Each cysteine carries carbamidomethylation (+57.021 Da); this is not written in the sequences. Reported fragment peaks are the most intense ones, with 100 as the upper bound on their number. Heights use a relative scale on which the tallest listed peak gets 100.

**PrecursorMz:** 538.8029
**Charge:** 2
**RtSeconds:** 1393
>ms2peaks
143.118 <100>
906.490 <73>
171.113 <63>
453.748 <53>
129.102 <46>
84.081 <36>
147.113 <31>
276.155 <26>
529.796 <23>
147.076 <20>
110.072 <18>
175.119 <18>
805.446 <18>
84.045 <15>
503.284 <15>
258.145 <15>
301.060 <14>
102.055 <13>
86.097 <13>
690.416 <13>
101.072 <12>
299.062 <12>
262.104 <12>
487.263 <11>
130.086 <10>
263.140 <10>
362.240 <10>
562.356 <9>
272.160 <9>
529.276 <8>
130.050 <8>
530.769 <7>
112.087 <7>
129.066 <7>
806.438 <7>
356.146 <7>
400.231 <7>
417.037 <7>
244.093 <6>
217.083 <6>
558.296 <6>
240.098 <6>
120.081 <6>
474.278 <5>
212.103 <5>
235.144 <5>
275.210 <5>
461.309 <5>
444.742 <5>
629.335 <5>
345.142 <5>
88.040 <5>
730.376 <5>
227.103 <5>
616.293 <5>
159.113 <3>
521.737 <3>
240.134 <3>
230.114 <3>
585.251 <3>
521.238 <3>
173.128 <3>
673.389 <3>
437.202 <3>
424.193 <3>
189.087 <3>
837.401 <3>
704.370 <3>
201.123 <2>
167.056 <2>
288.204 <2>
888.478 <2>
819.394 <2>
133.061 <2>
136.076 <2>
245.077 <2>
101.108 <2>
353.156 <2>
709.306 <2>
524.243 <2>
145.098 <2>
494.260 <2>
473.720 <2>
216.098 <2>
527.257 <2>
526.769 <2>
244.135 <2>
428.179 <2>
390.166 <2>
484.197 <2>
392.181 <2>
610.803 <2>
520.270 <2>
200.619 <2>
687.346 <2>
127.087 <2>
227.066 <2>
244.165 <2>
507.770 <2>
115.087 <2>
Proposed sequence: AVTDQTVSKK 99%
Modifications: none
Calculated monoisotopic mass: 1075.5873 Da
Intensity explained: 62%
Cleavages seen: 9 of 9
From protein: Coilin (COIL, P38432)
Taxon: Homo sapiens
Neutral mass: 1075.591 Da
Residues whose order the peaks leave open: none
Fragment assignments:
84.045,Imm-Q-NH3
84.081,Imm-K-NH3
88.040,Imm-D
101.072,Imm-Q
101.108,Imm-K
129.102,y1-H2O
130.086,y1-NH3
143.118,a2
147.113,y1
171.113,b2
173.128,internal VT-CO
189.087,internal TD-CO
201.123,internal VT
212.103,internal QT-H2O
216.098,internal DQ-CO
217.083,internal TD
230.114,internal QT
244.093,internal DQ
244.165,a3
272.160,b3
275.210,y2
345.142,internal TDQ
362.240,y3
444.742,y8-H2O++
453.748,y8++
461.309,y4
503.284,y9++
529.796,p-H2O++
562.356,y5
616.293,b6
673.389,y6-NH3
690.416,y6
805.446,y7
888.478,y8-H2O
906.490,y8

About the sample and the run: Sampled organism(s): Homo sapiens. Sample conditions: material: glioblastoma cell line cells. The spectra were recorded with HCD fragmentation.